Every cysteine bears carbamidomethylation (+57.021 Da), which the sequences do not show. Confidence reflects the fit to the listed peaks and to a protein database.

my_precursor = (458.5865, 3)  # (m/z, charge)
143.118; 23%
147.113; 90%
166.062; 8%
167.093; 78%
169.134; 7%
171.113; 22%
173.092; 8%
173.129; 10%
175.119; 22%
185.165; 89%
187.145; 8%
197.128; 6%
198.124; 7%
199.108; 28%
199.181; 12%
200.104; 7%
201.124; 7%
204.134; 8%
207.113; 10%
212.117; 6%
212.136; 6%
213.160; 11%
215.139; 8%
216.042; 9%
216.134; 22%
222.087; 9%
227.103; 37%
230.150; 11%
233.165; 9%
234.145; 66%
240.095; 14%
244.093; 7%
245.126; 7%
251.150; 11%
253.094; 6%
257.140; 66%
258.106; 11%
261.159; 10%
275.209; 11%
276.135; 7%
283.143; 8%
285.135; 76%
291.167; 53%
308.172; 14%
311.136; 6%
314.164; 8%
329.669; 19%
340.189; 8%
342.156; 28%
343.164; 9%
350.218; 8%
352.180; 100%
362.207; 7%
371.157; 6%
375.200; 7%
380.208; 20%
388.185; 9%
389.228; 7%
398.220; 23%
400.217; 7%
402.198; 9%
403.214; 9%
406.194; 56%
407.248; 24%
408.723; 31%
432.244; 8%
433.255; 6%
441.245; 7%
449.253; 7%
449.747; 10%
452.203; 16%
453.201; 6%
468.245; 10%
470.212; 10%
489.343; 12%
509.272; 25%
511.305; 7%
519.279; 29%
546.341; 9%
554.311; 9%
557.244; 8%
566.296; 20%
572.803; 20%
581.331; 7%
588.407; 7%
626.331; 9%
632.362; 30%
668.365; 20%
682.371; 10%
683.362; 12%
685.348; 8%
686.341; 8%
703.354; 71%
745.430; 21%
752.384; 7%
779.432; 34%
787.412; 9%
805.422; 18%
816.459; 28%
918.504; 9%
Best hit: TKPEIHSLSFSK
Chance of being right: 99%
Mods: none | Molecular formula: C62H100N16O19 | Calculated monoisotopic mass: 1372.7351 Da | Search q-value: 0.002 | Termini: one end was not made by the enzyme | Stretches of unproven order: T1-K2, P3-E4, S9-F10
Matched peaks:
ion	m/z
y1	147.11
b2-18	212.14
y2-18	216.13
b2	230.15
y2	234.15
y5(2+)	291.17
y7(2+)	403.21
y4	468.25
y10(2+)	572.80
y5	581.33
y6	668.37
y7-18	787.41
y7	805.42
y8	918.50

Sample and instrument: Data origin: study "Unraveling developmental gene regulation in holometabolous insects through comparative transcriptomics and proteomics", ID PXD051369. Origin (species): Bombyx mori. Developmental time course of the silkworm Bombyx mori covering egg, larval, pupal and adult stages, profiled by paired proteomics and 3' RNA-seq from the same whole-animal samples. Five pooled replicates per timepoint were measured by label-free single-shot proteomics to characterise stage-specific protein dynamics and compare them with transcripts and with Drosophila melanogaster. The sample: material: whole animal; time: egg, freshly laid (white); stage: egg. The peptides come from proteins digested with trypsin. The instrument was Orbitrap Exploris 480, and the fragmentation method was HCD.